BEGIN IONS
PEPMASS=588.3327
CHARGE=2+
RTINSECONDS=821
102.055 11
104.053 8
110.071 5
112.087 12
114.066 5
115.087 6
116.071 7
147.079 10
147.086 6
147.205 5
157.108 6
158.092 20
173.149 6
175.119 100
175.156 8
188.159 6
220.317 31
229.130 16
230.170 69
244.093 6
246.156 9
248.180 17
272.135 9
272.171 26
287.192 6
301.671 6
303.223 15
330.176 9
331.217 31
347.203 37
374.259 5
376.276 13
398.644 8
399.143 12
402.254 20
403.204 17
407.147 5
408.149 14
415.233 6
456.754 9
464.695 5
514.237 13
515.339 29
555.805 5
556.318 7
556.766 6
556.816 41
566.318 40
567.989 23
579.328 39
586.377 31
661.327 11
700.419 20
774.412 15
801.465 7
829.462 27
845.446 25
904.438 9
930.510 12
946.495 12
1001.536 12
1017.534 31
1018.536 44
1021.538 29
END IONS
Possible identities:
1) [TMT6plex]-TALANETAR (prob. 99%)
Formula: C46[13C]4H87N14[15N]O17
Monoisotopic mass: 1174.6509 Da
Precursor error: -0.0 ppm
Share of listed intensity explained: 52%
Bonds covered: 8 of 8
Neutral mass: 1174.651 Da
Order taken from the database: none
Fragment matches:
175.12,y_1
246.16,y_2
347.20,y_3
661.33,y_6
774.41,y_7
845.45,y_8
331.22,b_1
402.25,b_2
515.34,b_3
586.38,b_4
700.42,b_5
829.46,b_6
930.51,b_7
157.11,y_1-H2O
158.09,y_1-NH3
229.13,y_2-NH3
330.18,y_3-NH3
303.22,a_1
374.26,a_2
801.47,a_6
579.33,parent-H2O++
244.09,int NE
102.06,Imm-E
112.09,Imm-R-NH3
230.17,tag ion

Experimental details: The analysed material came from Oceanidesulfovibrio marinus. Recorded for this sample: run type: fraction series; strain: CS1; material: cells. The digest was prepared with trypsin. MS instrument: Q Exactive Plus | fragmentation: HCD.